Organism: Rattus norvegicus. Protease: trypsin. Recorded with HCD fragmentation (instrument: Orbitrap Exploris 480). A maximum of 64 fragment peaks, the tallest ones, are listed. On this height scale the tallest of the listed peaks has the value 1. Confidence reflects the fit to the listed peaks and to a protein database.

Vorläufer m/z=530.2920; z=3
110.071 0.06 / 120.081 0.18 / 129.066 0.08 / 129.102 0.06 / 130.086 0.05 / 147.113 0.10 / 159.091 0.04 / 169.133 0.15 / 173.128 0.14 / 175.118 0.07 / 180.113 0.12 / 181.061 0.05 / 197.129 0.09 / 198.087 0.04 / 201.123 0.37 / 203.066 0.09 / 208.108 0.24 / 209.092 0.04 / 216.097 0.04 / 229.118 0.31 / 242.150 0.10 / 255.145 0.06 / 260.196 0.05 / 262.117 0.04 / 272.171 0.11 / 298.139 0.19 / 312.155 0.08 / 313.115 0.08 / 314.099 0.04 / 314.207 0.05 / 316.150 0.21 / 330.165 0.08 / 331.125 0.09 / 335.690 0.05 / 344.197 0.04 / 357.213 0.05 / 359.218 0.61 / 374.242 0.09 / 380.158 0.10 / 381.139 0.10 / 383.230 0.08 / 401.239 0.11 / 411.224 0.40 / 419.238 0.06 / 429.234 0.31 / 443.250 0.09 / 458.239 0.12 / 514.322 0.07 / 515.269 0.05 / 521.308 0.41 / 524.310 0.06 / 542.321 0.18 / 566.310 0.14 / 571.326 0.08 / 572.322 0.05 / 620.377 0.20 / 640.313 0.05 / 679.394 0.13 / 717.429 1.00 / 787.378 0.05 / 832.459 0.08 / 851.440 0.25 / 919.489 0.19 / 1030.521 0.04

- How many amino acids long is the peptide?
  14 residues in total.

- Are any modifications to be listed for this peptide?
  Nope.

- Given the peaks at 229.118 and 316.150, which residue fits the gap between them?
  The spacing of 87.032 matches serine (S), whose residue mass is 87.032.

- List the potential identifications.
  VESIIQSDPVFNLK, secure

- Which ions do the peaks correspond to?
  imm(F) (120.08); y1-H2O (129.10); y1-NH3 (130.09); y1 (147.11); PV-CO internal (169.13); PV internal (197.13); QS-H2O internal (198.09); a2 (201.12); SD internal (203.07); QS internal (216.10); b2 (229.12); IQ internal (242.15); y2 (260.20); FN internal (262.12); b3-H2O (298.14); DPV internal (312.16); QSD-H2O internal (313.12); SII internal (314.21); b3 (316.15); ESI internal (330.17); QSD internal (331.13); PVF internal (344.20); y3-NH3 (357.21); y6^2 (359.22); y3 (374.24); a4 (401.24); b4-H2O (411.22); b4 (429.23); ESII internal (443.25); PVFN internal (458.24); a5 (514.32); y9-H2O^2 (515.27); y4 (521.31); b5-H2O (524.31); b5 (542.32); PVFNL internal (571.33); y5 (620.38); y6 (717.43); y7 (832.46); y8 (919.49); y9-NH3 (1030.52)